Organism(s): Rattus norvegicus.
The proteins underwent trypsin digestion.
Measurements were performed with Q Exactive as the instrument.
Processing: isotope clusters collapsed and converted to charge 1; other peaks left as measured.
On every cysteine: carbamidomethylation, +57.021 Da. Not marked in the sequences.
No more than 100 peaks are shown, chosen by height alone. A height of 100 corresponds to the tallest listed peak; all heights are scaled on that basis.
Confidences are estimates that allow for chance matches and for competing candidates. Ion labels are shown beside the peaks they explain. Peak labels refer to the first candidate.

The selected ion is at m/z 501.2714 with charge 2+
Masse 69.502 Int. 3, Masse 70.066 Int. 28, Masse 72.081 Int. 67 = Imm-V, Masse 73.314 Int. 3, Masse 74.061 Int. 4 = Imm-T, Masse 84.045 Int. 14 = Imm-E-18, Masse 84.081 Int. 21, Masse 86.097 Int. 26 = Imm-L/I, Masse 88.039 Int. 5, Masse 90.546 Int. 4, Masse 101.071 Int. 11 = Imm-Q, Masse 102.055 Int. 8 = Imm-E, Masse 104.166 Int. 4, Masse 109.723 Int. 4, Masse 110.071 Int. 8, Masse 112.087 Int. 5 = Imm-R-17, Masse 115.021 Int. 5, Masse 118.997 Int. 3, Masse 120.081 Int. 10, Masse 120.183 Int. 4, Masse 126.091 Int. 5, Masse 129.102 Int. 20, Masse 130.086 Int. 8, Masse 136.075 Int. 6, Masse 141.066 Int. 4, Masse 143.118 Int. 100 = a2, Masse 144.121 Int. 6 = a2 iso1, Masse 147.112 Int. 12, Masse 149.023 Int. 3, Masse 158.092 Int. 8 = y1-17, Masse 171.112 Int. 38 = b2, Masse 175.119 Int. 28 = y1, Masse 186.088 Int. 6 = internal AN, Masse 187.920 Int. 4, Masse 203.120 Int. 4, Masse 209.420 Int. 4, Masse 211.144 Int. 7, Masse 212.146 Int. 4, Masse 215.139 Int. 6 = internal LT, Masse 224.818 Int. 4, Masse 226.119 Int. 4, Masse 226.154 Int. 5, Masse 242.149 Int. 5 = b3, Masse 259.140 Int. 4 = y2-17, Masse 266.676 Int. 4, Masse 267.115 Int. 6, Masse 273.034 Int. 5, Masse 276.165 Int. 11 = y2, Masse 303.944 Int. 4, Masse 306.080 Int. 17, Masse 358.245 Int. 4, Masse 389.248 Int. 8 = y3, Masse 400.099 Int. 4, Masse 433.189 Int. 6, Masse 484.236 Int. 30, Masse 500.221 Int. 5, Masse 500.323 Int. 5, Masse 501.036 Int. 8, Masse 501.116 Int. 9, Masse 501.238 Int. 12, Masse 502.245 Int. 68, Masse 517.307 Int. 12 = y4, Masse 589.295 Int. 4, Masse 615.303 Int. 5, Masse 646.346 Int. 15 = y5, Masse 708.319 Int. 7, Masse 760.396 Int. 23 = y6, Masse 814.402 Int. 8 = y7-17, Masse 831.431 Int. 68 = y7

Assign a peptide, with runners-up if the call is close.
AVANEQLTR
Conf.: 99%

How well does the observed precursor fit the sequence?
The mass error is -1.9 ppm, as the calculated m/z is 501.2724.

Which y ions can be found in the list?
y1, y2, y3, y4, y5, y6 and y7.

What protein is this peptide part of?
Coiled-coil-helix-coiled-coil-helix domain containing 3 (Chchd3, A0A8I6AD55), residues 96 to 104; it is shared, with other genes numbering 1.

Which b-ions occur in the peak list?
b2 and b3.